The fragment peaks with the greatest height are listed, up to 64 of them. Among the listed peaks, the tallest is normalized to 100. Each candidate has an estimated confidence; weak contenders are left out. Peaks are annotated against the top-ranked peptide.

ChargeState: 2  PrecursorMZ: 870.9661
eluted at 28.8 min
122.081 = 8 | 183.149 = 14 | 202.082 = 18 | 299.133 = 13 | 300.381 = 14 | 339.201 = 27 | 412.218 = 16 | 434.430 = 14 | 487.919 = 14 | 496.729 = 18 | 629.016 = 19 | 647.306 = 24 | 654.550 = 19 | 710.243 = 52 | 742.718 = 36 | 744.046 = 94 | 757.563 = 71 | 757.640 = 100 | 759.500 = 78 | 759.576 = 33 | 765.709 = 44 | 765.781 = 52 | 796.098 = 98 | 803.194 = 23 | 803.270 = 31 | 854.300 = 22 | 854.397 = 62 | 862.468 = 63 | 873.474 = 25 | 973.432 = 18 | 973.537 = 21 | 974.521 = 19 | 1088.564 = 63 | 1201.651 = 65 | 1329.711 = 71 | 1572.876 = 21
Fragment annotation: 647.306 (y5) | 873.474 (y7) | 974.521 (y8) | 1088.564 (y9) | 1201.651 (y10) | 1329.711 (y11) | 202.082 (b2) | 299.133 (b3) | 412.218 (b4) | 339.201 (internal-PIQ)
Interpretation: SNPIQLNTILNTQER
Assignment confidence: confident
Modifications: none
Precursor mass error: +0.6 ppm
Explained intensity: 25%
Backbone bonds with an ion: 8 of 14
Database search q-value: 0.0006
Protein match: Clathrin heavy chain (SS50377_14164, V6LQ88)
Taxon: Spironucleus salmonicida

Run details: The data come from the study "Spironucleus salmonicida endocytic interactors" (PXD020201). Taxonomy: Spironucleus salmonicida. Sample conditions: extract: native anti-HA co-immunoprecipitation eluate. Digestion enzyme: trypsin. Analysis was carried out on Orbitrap Fusion Lumos.